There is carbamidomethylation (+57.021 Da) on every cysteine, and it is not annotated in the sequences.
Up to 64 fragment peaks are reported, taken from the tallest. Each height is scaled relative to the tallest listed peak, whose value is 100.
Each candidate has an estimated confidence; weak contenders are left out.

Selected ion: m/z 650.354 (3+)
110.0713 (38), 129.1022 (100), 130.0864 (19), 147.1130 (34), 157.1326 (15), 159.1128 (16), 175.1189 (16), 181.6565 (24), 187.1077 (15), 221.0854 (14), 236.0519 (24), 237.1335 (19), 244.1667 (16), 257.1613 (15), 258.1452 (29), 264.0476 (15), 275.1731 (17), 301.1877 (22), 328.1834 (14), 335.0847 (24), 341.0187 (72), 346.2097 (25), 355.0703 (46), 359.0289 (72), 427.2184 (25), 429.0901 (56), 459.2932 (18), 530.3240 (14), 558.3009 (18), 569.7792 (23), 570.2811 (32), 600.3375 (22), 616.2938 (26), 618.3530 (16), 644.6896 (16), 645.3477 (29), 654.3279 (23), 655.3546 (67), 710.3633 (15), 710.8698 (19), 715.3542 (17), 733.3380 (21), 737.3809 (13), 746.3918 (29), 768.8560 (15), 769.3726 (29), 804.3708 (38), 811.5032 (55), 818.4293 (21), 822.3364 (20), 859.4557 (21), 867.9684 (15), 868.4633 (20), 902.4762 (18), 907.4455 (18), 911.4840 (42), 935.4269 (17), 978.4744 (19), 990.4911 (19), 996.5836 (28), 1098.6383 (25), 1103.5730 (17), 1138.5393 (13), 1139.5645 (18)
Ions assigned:
m/z 147.1130: y1
m/z 275.1731: y2
m/z 346.2097: y3
m/z 459.2932: y4
m/z 530.3240: y5
m/z 811.5032: y8
m/z 996.5836: y10
m/z 616.2938: b6
m/z 715.3542: b7
m/z 1138.5393: b11
m/z 569.7792: b11++
m/z 710.3633: b14++
m/z 129.1022: y1-H2O
m/z 130.0864: y1-NH3
m/z 257.1613: y2-H2O
m/z 258.1452: y2-NH3
m/z 902.4762: y18-NH3++
m/z 737.3809: b15-NH3++
m/z 110.0713: imm(H)
m/z 570.2811: b11++ isotope
m/z 710.8698: b14++ isotope
Likeliest peptide: KSVADDVHTGQPALALAQK [0.99]
Explained intensity: 34%
Bonds covered: 9 of 18
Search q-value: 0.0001
Protein: Nucleoside triphosphate pyrophosphohydrolase (mazG, P96379)
Position in protein: 207-225
Observed mass: 1948.040 Da
Order not fixed by the main ion series: K1-D6, H8-T9, G10-Q11, P12-L14
Apparently also in the isolation window: YHEYGTAIM[Oxidation]VNPPGTQR/3 at m/z 650.64, with y1 175.1189, y5 558.3009, y6 655.3546, b7 822.3364, y8 868.4633, b8 935.4269

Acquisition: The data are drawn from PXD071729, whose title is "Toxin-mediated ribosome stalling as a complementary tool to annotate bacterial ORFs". Organism: Mycobacterium tuberculosis H37Rv. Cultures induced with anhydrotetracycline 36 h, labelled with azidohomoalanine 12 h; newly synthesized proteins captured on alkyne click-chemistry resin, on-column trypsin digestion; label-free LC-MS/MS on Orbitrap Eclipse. Enzyme: trypsin. Measured on Orbitrap Eclipse.